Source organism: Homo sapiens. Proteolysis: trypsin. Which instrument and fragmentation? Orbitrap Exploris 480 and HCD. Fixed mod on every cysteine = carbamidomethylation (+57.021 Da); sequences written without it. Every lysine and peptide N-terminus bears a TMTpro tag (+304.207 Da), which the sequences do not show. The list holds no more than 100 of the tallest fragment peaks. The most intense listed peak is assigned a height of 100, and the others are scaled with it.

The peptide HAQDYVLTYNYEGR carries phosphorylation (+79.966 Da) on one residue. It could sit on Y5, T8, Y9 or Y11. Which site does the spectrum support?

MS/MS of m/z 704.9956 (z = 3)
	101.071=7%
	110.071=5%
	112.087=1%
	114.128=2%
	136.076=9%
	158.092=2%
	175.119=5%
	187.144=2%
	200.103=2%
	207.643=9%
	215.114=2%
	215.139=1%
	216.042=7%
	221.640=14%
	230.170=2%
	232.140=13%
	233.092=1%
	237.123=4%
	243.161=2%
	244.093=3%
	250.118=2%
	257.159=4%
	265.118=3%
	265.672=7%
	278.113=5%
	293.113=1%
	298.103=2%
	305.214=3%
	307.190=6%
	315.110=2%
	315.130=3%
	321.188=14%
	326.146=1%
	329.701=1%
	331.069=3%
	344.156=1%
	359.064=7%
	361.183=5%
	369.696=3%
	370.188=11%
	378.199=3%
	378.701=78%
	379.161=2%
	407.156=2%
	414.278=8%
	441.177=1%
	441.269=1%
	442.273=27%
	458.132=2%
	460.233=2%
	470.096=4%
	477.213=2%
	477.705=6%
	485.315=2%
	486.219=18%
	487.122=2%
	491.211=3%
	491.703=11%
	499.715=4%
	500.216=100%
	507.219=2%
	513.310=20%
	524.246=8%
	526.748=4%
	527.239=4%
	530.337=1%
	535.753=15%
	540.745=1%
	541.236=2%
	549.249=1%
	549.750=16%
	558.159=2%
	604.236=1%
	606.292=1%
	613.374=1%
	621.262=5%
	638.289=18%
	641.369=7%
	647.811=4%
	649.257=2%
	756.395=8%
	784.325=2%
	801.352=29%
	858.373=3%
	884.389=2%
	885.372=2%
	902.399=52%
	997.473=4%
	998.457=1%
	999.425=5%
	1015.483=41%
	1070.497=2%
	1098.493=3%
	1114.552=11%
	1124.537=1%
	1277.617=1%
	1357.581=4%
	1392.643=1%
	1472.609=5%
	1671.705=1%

On the basis of b5++ at 500.216, y7 at 902.399 and y8 at 1015.483, the site that fits is Y5, not T8. The fragment evidence, b5++ at 500.216, y7 at 902.399 and y8 at 1015.483, agrees with Y5 but not with Y9. Ion evidence (b5++ at 500.216, y7 at 902.399 and y8 at 1015.483) fits Y5, not Y11. Y5 is the site: HAQDY(ph)VLTYNYEGR.

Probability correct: 0.99
Marked peaks:
500.216: b5++
378.701: b4++
902.399: y7
1015.483: y8
801.352: y6
442.273: b1
513.310: b2
638.289: y5
549.750: b6++
321.188: b3++
221.640: b1++
232.140: y2
1114.552: y9
491.703: b5-NH3++
370.188: b4-NH3++
136.076: imm. Y
756.395: b4
524.246: y4
414.278: a1
216.042: imm. Y(ph)
359.064: internal DY(ph)
101.071: imm. Q
641.369: b3
999.425: b5
110.071: imm. H
361.183: y3
1472.609: y11
278.113: internal YN
621.262: y5-NH3
175.119: y1
237.123: internal TY-CO
257.159: b2++
647.811: b8-H2O++
1357.581: y10
997.473: y8-H2O
369.696: b4-H2O++
1098.493: b6
378.199: internal LTY
244.093: internal QD
491.211: b5-H2O++
305.214: intact tag
315.130: internal AQD
265.118: internal TY
331.069: internal DY(ph)-CO
250.118: internal YN-CO
158.092: y1-NH3
541.236: b6-NH3++
215.114: y2-NH3
485.315: a2
487.122: internal QDY(ph)
884.389: y7-H2O
558.159: internal AQDY(ph)
784.325: y6-NH3
200.103: internal AQ
1070.497: a6
885.372: y7-NH3
458.132: internal DY(ph)V
187.144: internal LT-CO
379.161: internal TYN
507.219: y4-NH3
407.156: internal NYE
215.139: internal LT
606.292: b7++
344.156: y3-NH3
112.087: imm. R-NH3
613.374: a3
293.113: internal YE
998.457: y8-NH3
441.177: internal YNY
540.745: b6-H2O++
1671.705: y13